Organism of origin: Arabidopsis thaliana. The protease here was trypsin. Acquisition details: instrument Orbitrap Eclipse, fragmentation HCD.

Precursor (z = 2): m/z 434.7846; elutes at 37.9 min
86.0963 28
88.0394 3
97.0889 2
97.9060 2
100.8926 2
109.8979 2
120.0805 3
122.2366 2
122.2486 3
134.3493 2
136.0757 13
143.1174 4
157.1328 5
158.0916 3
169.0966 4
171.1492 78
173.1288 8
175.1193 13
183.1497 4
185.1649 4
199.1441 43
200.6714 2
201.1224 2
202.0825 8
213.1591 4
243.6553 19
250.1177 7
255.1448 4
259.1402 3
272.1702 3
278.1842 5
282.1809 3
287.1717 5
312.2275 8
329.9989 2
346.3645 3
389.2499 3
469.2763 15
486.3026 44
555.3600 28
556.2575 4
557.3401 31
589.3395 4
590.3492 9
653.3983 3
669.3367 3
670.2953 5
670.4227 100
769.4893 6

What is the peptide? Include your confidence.
VVLAPLTR
Confidence: 99%
Next best: none found

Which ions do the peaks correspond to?
670.4227	y6
171.1492	a2
486.3026	y4
199.1441	b2
557.3401	y5
86.0963	immonium L/I
243.6553	y4(2+)
469.2763	y4-17
175.1193	y1
312.2275	b3
769.4893	y7
169.0966	AP internal
185.1649	VL-28 internal
213.1591	VL internal
282.1809	LAP internal
389.2499	y3
259.1402	y2-17
158.0916	y1-17
653.3983	y6-17

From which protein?
Putative 12-oxophytodienoate reductase-like protein 2A (At1g17990, P0DI08), residues 24 to 31 (not unique: other genes encoding it, 5).

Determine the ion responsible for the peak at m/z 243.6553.
The peak at m/z 243.6553 is assigned to y4(2+), which represents the last 4 residues (PLTR), charge 2+.

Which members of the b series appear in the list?
b2 and b3.